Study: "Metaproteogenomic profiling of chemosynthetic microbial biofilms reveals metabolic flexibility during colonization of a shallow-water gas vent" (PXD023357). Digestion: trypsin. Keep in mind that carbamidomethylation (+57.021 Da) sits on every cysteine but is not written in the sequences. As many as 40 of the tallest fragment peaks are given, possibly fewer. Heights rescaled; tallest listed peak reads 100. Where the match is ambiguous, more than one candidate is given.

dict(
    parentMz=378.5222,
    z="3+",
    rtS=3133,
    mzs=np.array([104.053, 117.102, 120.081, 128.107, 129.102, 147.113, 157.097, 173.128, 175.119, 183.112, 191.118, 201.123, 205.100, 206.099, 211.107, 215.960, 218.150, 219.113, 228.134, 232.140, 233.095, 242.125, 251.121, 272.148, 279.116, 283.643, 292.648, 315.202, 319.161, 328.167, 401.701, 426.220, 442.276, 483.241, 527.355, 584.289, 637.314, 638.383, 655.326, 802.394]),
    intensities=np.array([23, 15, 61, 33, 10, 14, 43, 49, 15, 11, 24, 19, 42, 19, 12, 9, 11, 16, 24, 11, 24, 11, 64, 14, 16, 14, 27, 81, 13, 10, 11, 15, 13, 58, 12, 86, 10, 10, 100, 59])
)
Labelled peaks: y1 +R = 175.119; y2 +G = 232.140; y4 +GH = 426.220; y5 +G = 483.241; y5^2 = 242.125; y6 +T = 584.289; y6^2 = 292.648; y7 +A = 655.326; y7^2 = 328.167; y8 +F = 802.394; y8^2 = 401.701; b2 +VT = 201.123; y4-17^2 = 205.100; y6-18^2 = 283.643; y7-18 = 637.314; y7-18^2 = 319.161; b2-18 = 183.112; a2 = 173.128; int. FA-28 = 191.118; int. FA = 219.113; int. TM = 233.095; int. MF-28 = 251.121; int. MF = 279.116; imm M = 104.053; imm F = 120.081
Matches:
* VTMFATGGHGR | secure
Modifications: none; Molecular formula: C48H76N16O14S; Monoisotopic mass: 1132.5448 Da; Error: +0.0 ppm; Share of listed intensity explained: 71%; Cleavages seen: 8 of 10; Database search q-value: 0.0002; Residues whose order the peaks leave open: V1-T2, G8-H9